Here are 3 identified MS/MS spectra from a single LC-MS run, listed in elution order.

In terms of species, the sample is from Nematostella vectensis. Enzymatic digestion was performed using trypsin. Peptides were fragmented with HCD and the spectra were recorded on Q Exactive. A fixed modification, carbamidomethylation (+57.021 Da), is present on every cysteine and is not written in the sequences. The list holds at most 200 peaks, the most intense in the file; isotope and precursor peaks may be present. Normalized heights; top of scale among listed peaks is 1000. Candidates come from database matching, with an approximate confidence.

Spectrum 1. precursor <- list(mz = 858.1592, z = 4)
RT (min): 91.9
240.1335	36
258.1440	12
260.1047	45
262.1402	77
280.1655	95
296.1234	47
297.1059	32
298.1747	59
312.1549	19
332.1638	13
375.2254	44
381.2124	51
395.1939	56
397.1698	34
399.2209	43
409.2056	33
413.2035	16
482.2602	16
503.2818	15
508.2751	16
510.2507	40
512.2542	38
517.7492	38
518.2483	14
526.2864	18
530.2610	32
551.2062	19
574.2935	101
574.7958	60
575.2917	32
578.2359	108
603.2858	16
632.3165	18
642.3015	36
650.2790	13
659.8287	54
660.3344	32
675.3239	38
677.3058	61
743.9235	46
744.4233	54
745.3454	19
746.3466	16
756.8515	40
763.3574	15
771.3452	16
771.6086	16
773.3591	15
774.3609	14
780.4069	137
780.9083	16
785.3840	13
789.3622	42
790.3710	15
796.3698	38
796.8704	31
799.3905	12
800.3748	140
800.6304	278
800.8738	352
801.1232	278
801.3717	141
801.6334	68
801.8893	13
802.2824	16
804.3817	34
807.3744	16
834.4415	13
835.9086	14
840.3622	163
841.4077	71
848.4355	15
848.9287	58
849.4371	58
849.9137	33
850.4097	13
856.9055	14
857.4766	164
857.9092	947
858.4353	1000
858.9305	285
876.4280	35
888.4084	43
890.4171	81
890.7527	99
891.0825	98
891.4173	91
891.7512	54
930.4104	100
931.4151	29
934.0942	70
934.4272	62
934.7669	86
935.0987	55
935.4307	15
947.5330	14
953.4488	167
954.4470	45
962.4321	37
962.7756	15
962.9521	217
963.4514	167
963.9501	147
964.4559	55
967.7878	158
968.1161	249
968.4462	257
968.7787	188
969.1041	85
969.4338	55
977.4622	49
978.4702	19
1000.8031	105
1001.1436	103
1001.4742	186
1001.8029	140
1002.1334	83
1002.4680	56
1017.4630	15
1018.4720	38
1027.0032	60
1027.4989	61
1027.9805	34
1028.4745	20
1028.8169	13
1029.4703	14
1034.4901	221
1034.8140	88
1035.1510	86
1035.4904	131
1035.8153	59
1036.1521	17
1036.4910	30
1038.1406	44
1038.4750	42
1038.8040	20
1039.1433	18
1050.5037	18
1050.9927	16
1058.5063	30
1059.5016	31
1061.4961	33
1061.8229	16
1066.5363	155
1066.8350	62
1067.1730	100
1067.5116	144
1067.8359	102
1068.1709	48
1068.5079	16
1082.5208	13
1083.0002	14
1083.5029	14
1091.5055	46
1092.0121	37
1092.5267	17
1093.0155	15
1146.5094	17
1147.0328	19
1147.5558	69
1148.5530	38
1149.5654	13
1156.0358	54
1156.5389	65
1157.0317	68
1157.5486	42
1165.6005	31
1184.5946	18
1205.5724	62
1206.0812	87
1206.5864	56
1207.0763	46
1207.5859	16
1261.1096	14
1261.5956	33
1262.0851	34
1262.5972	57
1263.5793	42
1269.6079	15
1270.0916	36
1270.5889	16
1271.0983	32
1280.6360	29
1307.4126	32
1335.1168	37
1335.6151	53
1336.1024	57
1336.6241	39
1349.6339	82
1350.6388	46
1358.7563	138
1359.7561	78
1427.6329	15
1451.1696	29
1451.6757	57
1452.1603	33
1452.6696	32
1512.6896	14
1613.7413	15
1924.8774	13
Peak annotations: 262.1402 is y2 +DK, 375.2254 is y3 +I, 503.2818 is y4 +Q, 632.3165 is y5 +E, 977.4622 is y8 +GCK, 1034.4901 is y9 +G, 517.7492 is y9 2+, 1147.5558 is y10 +I, 574.2935 is y10 2+, 1349.6339 is y12 +SD, 675.3239 is y12 2+, 1512.6896 is y13 +Y, 756.8515 is y13 2+, 1613.7413 is y14 +T, 807.3744 is y14 2+, 1924.8774 is y17 +PDV, 962.9521 is y17 2+, 642.3015 is y17 3+, 1027.0032 is y18 2+ +K, 1091.5055 is y19 2+ +E, 1156.0358 is y20 2+ +E, 1205.5724 is y21 2+ +V, 1269.6079 is y22 2+ +Q, 1335.1168 is y23 2+ +M, 890.4171 is y23 3+, 934.0942 is y24 3+ +M, 1451.1696 is y25 2+ +T, 967.7878 is y25 3+, 1000.8031 is y26 3+ +V, 1066.8350 is y28 3+ +PT, 526.2864 is b5, 1017.4630 is b9, 800.3748 is b14 2+, 1083.0002 is b19 2+, 1018.4720 is y18-NH3 2+, 1082.5208 is y19-H2O 2+, 1147.0328 is y20-H2O 2+, 1261.1096 is y22-NH3 2+, 409.2056 is b4-H2O, 508.2751 is b5-H2O, 298.1747 is a3, 312.1549 is internal-PDV, 332.1638 is internal-VTM, 399.2209 is internal-PTVT, 413.2035 is internal-DPTV, 530.2610 is internal-PTVTM, 518.2483 is y9 2+ isotope, 574.7958 is y10 2+ isotope, 800.8738 is b14 2+ isotope, 801.3717 is b14 2+ 2nd isotope, 890.7527 is y23 3+ isotope, 891.0825 is y23 3+ 2nd isotope, 891.4173 is y23 3+ 3rd isotope, 934.4272 is y24 3+ isotope, 934.7669 is y24 3+ 2nd isotope, 935.0987 is y24 3+ 3rd isotope, 963.4514 is y17 2+ isotope, 963.9501 is y17 2+ 2nd isotope, 964.4559 is y17 2+ 3rd isotope, 968.1161 is y25 3+ isotope, 968.4462 is y25 3+ 2nd isotope, 968.7787 is y25 3+ 3rd isotope, 978.4702 is y8 isotope, 1001.1436 is y26 3+ isotope, 1001.4742 is y26 3+ 2nd isotope, 1001.8029 is y26 3+ 3rd isotope, 1027.4989 is y18 2+ isotope, 1035.4904 is y9 isotope, 1036.4910 is y9 2nd isotope, 1067.1730 is y28 3+ isotope, 1067.5116 is y28 3+ 2nd isotope, 1083.5029 is b19 2+ isotope, 1092.0121 is y19 2+ isotope, 1148.5530 is y10 isotope, 1149.5654 is y10 2nd isotope, 1156.5389 is y20 2+ isotope, 1157.0317 is y20 2+ 2nd isotope, 1206.0812 is y21 2+ isotope, 1206.5864 is y21 2+ 2nd isotope, 1335.6151 is y23 2+ isotope, 1350.6388 is y12 isotope, 1451.6757 is y25 2+ isotope
Proposed peptides:
#1 IDPTVTMMQVEEKPDVTYSDIGGCKEQIDK as its M+3 isotope, probability 0.98

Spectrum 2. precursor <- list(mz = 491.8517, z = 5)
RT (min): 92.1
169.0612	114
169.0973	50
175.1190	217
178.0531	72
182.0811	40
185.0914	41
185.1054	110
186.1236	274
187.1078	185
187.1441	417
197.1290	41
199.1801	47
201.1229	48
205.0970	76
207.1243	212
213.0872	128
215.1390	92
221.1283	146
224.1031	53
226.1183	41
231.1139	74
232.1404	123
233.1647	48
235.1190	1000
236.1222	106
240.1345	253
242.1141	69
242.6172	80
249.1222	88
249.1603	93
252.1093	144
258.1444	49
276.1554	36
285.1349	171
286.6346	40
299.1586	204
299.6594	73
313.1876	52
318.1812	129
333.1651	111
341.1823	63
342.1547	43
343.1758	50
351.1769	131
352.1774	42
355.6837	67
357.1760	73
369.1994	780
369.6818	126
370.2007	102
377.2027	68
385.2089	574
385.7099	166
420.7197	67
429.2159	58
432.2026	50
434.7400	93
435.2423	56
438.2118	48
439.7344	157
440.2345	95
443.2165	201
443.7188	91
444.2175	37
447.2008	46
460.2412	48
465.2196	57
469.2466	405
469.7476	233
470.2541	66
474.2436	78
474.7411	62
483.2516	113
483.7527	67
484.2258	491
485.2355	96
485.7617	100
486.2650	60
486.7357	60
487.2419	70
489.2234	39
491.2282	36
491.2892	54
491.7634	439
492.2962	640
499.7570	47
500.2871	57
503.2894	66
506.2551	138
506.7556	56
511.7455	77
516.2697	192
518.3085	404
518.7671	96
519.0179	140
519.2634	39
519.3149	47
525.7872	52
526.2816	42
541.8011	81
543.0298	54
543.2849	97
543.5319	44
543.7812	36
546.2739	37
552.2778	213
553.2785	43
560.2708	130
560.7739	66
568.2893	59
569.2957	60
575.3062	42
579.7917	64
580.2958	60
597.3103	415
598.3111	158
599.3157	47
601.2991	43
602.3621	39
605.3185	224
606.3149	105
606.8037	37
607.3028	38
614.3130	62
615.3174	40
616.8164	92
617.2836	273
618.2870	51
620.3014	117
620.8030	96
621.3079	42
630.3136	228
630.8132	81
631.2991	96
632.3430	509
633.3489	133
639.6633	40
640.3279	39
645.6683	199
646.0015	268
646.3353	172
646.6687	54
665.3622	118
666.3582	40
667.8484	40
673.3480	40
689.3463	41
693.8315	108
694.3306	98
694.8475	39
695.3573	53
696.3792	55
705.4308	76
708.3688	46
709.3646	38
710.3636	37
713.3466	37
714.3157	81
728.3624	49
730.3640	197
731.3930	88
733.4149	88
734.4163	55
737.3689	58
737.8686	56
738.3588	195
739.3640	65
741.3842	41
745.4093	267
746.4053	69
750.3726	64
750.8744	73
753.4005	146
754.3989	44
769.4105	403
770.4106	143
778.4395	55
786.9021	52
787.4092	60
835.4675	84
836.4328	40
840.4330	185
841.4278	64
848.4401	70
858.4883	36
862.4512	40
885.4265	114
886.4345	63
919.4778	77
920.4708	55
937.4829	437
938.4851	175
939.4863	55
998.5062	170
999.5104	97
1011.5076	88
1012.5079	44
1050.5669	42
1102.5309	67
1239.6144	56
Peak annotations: 175.1190 is y1 +R, 232.1404 is y2 +G, 369.1994 is y3 +H, 185.1054 is y3 2+, 484.2258 is y4 +D, 242.6172 is y4 2+, 597.3103 is y5 +I, 299.1586 is y5 2+, 696.3792 is y6 +V, 753.4005 is y7 +G, 377.2027 is y7 2+, 840.4330 is y8 +S, 420.7197 is y8 2+, 937.4829 is y9 +P, 469.2466 is y9 2+, 1050.5669 is y10 +L, 525.7872 is y10 2+, 667.8484 is y12 2+ +HF, 741.3842 is y13 2+ +F, 919.4778 is y16 2+ +DIQ, 645.6683 is y17 3+ +P, 487.2419 is b9 2+, 460.2412 is y9-H2O 2+, 169.0612 is b2-H2O, 714.3157 is b7-H2O, 1102.5309 is b10-H2O, 620.3014 is b11-H2O 2+, 693.8315 is b12-H2O 2+, 750.3726 is b13-H2O 2+, 750.8744 is b13-NH3 2+, 258.1444 is a3, 614.3130 is prec 4+, 224.1031 is internal-PSG-H2O, 242.1141 is internal-PSG, 341.1823 is internal-PSGV, 357.1760 is internal-DIQ, 385.2089 is internal-GVID, 432.2026 is internal-FHF, 447.2008 is internal-PHPD, 526.2816 is internal-IQFH, 569.2957 is internal-PSGVID, 601.2991 is internal-PDIQF, 738.3588 is internal-PDIQFH, 299.6594 is y5 2+ isotope, 370.2007 is y3 isotope, 469.7476 is y9 2+ isotope, 598.3111 is y5 isotope, 599.3157 is y5 2nd isotope, 620.8030 is b11-H2O 2+ isotope, 621.3079 is b11-H2O 2+ 2nd isotope, 646.0015 is y17 3+ isotope, 646.3353 is y17 3+ 2nd isotope, 646.6687 is y17 3+ 3rd isotope, 694.3306 is b12-H2O 2+ isotope, 739.3640 is internal-PDIQFH isotope, 754.3989 is y7 isotope, 938.4851 is y9 isotope, 939.4863 is y9 2nd isotope
Proposed peptides:
#1 EGVPHPDIQFHFLPSGVIDHGR as its M+1 isotope, probability 0.99

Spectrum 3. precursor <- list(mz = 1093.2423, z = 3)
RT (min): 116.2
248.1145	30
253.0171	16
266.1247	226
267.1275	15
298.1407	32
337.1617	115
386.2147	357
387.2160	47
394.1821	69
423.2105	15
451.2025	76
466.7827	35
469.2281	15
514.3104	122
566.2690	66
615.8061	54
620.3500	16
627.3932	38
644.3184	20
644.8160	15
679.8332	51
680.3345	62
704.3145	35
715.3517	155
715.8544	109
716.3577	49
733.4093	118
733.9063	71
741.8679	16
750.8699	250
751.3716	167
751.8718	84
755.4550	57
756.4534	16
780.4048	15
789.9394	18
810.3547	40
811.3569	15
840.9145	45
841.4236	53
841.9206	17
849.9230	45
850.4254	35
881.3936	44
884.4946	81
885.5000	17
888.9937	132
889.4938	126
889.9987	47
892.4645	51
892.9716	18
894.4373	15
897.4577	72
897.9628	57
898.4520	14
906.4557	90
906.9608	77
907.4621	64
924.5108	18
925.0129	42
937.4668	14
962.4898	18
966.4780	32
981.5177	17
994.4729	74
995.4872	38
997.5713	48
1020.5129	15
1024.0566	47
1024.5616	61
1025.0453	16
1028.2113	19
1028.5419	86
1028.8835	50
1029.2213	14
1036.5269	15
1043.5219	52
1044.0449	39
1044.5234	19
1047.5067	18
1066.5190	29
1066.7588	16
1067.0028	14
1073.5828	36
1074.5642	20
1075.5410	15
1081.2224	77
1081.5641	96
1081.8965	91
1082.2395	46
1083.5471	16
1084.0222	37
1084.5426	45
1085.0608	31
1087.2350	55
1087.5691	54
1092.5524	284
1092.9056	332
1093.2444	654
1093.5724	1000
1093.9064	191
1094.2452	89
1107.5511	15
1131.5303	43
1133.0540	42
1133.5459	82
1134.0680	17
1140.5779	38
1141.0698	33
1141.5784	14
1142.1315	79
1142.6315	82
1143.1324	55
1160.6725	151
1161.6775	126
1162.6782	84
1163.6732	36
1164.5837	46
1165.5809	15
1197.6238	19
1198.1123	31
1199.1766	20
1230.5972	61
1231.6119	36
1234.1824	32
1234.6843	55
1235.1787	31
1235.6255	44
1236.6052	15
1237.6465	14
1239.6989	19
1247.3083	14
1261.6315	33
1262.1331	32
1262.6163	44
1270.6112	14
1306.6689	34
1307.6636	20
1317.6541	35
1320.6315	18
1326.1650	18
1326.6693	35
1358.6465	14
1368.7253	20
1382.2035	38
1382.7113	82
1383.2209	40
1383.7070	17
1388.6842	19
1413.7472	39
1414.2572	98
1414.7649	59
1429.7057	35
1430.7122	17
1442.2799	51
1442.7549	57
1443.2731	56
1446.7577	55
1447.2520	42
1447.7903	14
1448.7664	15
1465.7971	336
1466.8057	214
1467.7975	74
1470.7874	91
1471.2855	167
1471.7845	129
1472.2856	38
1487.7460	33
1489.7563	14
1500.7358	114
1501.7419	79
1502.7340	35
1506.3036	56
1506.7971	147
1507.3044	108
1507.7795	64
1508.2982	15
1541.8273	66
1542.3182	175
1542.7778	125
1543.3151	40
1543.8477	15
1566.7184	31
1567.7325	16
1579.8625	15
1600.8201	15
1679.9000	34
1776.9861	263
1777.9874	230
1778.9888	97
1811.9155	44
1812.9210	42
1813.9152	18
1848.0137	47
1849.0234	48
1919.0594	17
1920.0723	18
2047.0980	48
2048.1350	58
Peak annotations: 386.2147 is y4, 514.3104 is y5 +K, 627.3932 is y6 +L, 755.4550 is y7 +Q, 884.4946 is y8 +E, 997.5713 is y9 +L, 1239.6989 is y11 +EL, 620.3500 is y11 2+, 1368.7253 is y12 +E, 1465.7971 is y13 +P, 733.4093 is y13 2+, 789.9394 is y14 2+ +L, 1679.9000 is y15 +T, 1776.9861 is y16 +P, 888.9937 is y16 2+, 1848.0137 is y17 +A, 924.5108 is y17 2+, 1919.0594 is y18 +A, 2047.0980 is y20 +GA, 1024.0566 is y20 2+, 1073.5828 is y21 2+ +V, 1142.1315 is y22 2+ +H, 1234.1824 is y24 2+ +AI, 1413.7472 is y27 2+ +PFD, 1442.2799 is y28 2+ +G, 1470.7874 is y29 2+ +G, 1506.3036 is y30 2+ +A, 1541.8273 is y31 2+ +A, 1028.2113 is y31 3+, 266.1247 is b3 +GHA, 337.1617 is b4 +A, 394.1821 is b5 +G, 451.2025 is b6 +G, 810.3547 is b9 +PFD, 881.3936 is b10 +A, 994.4729 is b11 +I, 1131.5303 is b12 +H, 566.2690 is b12 2+, 1230.5972 is b13 +V, 615.8061 is b13 2+, 644.3184 is b14 2+ +G, 1358.6465 is b15 +A, 679.8332 is b15 2+, 1429.7057 is b16 +A, 715.3517 is b16 2+, 1500.7358 is b17 +A, 750.8699 is b17 2+, 849.9230 is b19 2+ +PT, 1811.9155 is b20 +L, 906.4557 is b20 2+, 1084.0222 is b23 2+ +PEE, 1140.5779 is b24 2+ +L, 1261.6315 is b26 2+ +LE, 1382.2035 is b28 2+ +QL, 1447.7903 is y13-H2O, 1448.7664 is y13-NH3, 248.1145 is b3-H2O, 741.8679 is b17-H2O 2+, 840.9145 is b19-H2O 2+, 897.4577 is b20-H2O 2+, 1542.7778 is b32-H2O 2+, 423.2105 is a6, 966.4780 is a11, 1087.2350 is prec-NH3 3+, 1092.9056 is prec 3+, 469.2281 is internal-LPEE, 267.1275 is b3 isotope, 387.2160 is y4 isotope, 644.8160 is b14 2+ isotope, 680.3345 is b15 2+ isotope, 715.8544 is b16 2+ isotope, 716.3577 is b16 2+ 2nd isotope, 733.9063 is y13 2+ isotope, 751.3716 is b17 2+ isotope, 751.8718 is b17 2+ 2nd isotope, 756.4534 is y7 isotope, 811.3569 is b9 isotope, 841.4236 is b19-H2O 2+ isotope, 841.9206 is b19-H2O 2+ 2nd isotope, 850.4254 is b19 2+ isotope, 885.5000 is y8 isotope, 889.4938 is y16 2+ isotope, 889.9987 is y16 2+ 2nd isotope, 897.9628 is b20-H2O 2+ isotope, 906.9608 is b20 2+ isotope, 907.4621 is b20 2+ 2nd isotope, 925.0129 is y17 2+ isotope, 1024.5616 is y20 2+ isotope, 1028.5419 is y31 3+ isotope, 1028.8835 is y31 3+ 2nd isotope, 1029.2213 is y31 3+ 3rd isotope, 1087.5691 is prec-NH3 3+ isotope, 1093.2444 is prec 3+ isotope, 1093.5724 is prec 3+ 2nd isotope, 1093.9064 is prec 3+ 3rd isotope, 1141.0698 is b24 2+ isotope, 1141.5784 is b24 2+ 2nd isotope, 1142.6315 is y22 2+ isotope, 1143.1324 is y22 2+ 2nd isotope, 1234.6843 is y24 2+ isotope, 1235.1787 is y24 2+ 2nd isotope, 1262.1331 is b26 2+ isotope, 1382.7113 is b28 2+ isotope, 1383.2209 is b28 2+ 2nd isotope, 1414.2572 is y27 2+ isotope, 1414.7649 is y27 2+ 2nd isotope, 1430.7122 is b16 isotope, 1466.8057 is y13 isotope, 1467.7975 is y13 2nd isotope, 1471.2855 is y29 2+ isotope, 1471.7845 is y29 2+ 2nd isotope, 1472.2856 is y29 2+ 3rd isotope, 1501.7419 is b17 isotope, 1502.7340 is b17 2nd isotope, 1506.7971 is y30 2+ isotope, 1507.3044 is y30 2+ 2nd isotope, 1542.3182 is y31 2+ isotope, 1777.9874 is y16 isotope, 1778.9888 is y16 2nd isotope, 1812.9210 is b20 isotope, 1813.9152 is b20 2nd isotope, 1849.0234 is y17 isotope, 1920.0723 is y18 isotope
Proposed peptides:
#1 GHAAGGPFDAIHVGAAAPTLPEELLEQLKPGGR as its M+1 isotope, probability 0.99